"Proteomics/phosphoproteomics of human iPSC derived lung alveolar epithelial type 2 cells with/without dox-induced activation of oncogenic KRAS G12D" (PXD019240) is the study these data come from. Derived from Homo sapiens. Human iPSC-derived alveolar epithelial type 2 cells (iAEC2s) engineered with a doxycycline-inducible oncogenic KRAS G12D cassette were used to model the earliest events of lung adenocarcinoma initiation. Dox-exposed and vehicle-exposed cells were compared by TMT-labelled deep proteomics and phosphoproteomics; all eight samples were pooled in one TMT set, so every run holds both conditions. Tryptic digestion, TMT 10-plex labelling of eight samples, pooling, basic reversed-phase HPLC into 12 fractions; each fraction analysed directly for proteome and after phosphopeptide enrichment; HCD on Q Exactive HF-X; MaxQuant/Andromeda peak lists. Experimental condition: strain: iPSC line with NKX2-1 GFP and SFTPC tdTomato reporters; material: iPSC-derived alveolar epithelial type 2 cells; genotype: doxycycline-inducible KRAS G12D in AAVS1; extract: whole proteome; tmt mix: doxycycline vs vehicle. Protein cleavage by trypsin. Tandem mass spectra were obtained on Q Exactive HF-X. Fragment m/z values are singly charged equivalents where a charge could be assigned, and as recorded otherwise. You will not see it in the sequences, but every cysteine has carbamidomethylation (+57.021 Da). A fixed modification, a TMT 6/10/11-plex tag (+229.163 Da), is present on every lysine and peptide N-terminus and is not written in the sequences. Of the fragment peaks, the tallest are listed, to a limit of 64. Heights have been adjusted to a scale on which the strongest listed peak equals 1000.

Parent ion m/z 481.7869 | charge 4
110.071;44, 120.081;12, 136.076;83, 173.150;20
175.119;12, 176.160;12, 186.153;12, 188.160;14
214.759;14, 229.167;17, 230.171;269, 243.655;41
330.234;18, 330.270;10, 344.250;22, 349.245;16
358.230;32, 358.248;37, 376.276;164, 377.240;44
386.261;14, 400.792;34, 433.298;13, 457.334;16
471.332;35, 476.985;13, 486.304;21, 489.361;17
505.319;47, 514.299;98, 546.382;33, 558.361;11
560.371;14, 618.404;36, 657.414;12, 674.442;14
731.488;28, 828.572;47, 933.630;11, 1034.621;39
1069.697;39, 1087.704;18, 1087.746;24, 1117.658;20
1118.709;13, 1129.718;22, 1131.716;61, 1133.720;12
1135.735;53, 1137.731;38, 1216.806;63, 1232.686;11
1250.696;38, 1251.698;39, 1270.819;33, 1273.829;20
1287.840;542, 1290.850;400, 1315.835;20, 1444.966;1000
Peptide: FHYKTDQGIK
Estimated confidence: 0.99
Modified residues: only the fixed ones; Monoisotopic mass: 1923.1187 Da; Explained intensity: 25%; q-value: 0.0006; Observed mass: 1923.118 Da; Order taken from the database: Y3-K4, T5-D6
Marked peaks:
110.071: immonium H
120.081: immonium F
136.076: immonium Y
230.171: intact tag
349.245: a1
376.276: y1
377.240: b1
486.304: a2
489.361: y2
514.299: b2
546.382: y3
657.414: y4-NH3
674.442: y4
1034.621: b4
1117.658: b5-H2O
1232.686: b6-H2O
1250.696: b6
1251.698: b6 13C